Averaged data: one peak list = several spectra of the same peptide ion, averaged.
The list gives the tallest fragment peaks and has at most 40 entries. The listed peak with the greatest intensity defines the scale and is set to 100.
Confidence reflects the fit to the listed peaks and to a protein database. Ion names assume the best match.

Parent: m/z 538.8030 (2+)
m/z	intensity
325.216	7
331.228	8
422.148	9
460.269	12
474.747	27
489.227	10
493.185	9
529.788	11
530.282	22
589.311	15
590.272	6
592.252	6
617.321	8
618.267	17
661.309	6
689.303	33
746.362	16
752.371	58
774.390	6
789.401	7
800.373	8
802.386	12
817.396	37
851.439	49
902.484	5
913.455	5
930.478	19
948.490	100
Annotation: 331.23 -> y3 +ALK, 460.27 -> y4 +E, 589.31 -> y5 +E, 752.37 -> y6 +Y, 851.44 -> y7 +V, 948.49 -> y8 +P, 474.75 -> y8^2, 325.22 -> b3 +KPV, 617.32 -> b5 +YE, 746.36 -> b6 +E, 817.40 -> b7 +A, 930.48 -> b8 +L, 800.37 -> b7-NH3, 913.46 -> b8-NH3, 789.40 -> a7, 902.48 -> a8, 529.79 -> parent-H2O^2, 530.28 -> parent-NH3^2, 422.15 -> internal-YEE, 489.23 -> internal-PVYE, 493.19 -> internal-YEEA, 618.27 -> internal-PVYEE, 689.30 -> internal-PVYEEA
Possible sequences:
1. KPVYEEALK | confident
Modified residues: none
Bonds covered: 8 of 8

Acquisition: Biological source: Zea mays. Dissociation method: CID.